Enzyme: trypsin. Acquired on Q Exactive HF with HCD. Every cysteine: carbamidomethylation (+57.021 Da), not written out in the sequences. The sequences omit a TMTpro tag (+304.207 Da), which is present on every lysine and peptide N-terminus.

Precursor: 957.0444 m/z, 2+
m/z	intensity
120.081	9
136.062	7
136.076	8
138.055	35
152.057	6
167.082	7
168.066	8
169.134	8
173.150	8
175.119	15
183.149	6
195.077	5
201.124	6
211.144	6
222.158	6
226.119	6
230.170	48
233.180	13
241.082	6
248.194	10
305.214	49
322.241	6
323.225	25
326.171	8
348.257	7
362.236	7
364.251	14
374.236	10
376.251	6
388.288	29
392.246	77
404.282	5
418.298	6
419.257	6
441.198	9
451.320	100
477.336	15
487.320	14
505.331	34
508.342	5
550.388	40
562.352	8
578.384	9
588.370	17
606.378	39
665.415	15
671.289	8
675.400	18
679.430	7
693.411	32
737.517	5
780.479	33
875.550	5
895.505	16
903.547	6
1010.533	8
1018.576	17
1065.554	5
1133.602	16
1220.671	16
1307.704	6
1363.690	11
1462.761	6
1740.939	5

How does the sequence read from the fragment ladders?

Neutral precursor mass: 1912.074 Da, from m/z 957.0444 at charge 2+.

y ions in order from the C-terminus, measured from water plus a proton (19.018):
y1 451.320: +432.302 = K(+304.21)
y2 550.388: +99.068 = V
y3 679.430: +129.042 = E
y4 780.479: +101.049 = T
y5 895.505: +115.026 = D
y6 1010.533: +115.028 = D
y8 1220.671: +210.138 = a gap, perhaps L/I + P
y9 1307.704: +87.033 = S
MH+ exceeds the last y ion by 605.38, corresponding to a gap that this step does not resolve

With a proton (1.007) as the starting point, the b ladder from the N-terminus reads:
b1 392.246: +391.239 = S with the terminal +304.21
b2 505.331: +113.085 = L/I
b3 606.378: +101.047 = T
b4 693.411: +87.033 = S
b6 903.547: +210.136 = a gap, perhaps L/I + P
b7 1018.576: +115.029 = D
b8 1133.602: +115.026 = D
b10 1363.690: +230.088 = a gap, perhaps E + T
b11 1462.761: +99.071 = V
Step from the final b ion to the whole peptide (MH+ - H2O): 432.31 = K(+304.21)

Putting the steps together: SLTS<210.136>DDTEVK. This is not a full sequence. L = Leu or Ile.

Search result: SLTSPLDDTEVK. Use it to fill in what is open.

210.136 = PL (calculated 210.137)
Calculated mass 1912.065 Da; observed 1912.074 Da.

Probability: 99%
Explained peaks:
| m/z | ion |
|---|---|
| 451.320 | y1 |
| 392.246 | b1 |
| 305.214 | whole tag |
| 550.388 | y2 |
| 606.378 | b3 |
| 505.331 | b2 |
| 780.479 | y4 |
| 693.411 | b4 |
| 675.400 | b4-18 |
| 588.370 | b3-18 |
| 1018.576 | b7 |
| 895.505 | y5 |
| 1133.602 | b8 |
| 1220.671 | y8 |
| 477.336 | a2 |
| 665.415 | a4 |
| 487.320 | b2-18 |
| 364.251 | a1 |
| 1363.690 | b10 |
| 578.384 | a3 |
| 441.198 | int(PLDD) |
| 671.289 | int(PLDDTE) |
| 1010.533 | y6 |
| 326.171 | int(PLD) |
| 679.430 | y3 |
| 183.149 | int(PL-28) |
| 211.144 | int(PL) |
| 903.547 | b6 |
| 1462.761 | b11 |
| 1307.704 | y9 |
| 875.550 | a6 |